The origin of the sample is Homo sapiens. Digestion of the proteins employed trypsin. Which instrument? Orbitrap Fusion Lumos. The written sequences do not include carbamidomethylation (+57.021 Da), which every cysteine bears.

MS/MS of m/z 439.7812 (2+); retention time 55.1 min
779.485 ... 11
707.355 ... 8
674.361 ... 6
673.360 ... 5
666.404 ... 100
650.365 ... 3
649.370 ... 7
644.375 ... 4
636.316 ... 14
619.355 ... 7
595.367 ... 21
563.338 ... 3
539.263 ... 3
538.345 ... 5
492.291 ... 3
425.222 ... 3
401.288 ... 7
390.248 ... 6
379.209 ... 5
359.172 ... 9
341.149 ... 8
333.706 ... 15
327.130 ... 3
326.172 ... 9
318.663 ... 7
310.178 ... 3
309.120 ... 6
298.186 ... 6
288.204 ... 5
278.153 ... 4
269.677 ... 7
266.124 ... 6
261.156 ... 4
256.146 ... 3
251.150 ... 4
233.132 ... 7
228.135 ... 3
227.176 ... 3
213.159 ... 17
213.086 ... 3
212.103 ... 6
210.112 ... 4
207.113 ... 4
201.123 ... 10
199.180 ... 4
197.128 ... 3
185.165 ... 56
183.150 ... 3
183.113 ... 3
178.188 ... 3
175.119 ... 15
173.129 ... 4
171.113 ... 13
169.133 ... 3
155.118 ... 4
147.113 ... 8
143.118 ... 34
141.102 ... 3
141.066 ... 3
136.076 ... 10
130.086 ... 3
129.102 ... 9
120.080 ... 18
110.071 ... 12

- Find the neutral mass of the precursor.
  By the relation M = (m/z − 1.00728) × 2, M is 877.548 Da.

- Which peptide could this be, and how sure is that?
  VIAGHLLR [99%]

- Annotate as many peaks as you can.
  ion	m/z
imm H	110.071
y1	175.119
a2	185.165
int LL-CO	199.180
b2	213.159
int LL	227.176
int HL	251.150
int AGH	266.124
y4²⁺	269.677
y2	288.204
y5²⁺	298.186
y6²⁺	333.706
int IAGH	379.209
y7²⁺	390.248
y3	401.288
y4	538.345
y5	595.367
y6	666.404
y7	779.485

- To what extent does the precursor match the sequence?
  Calc. m/z 439.7822, error -2.2 ppm.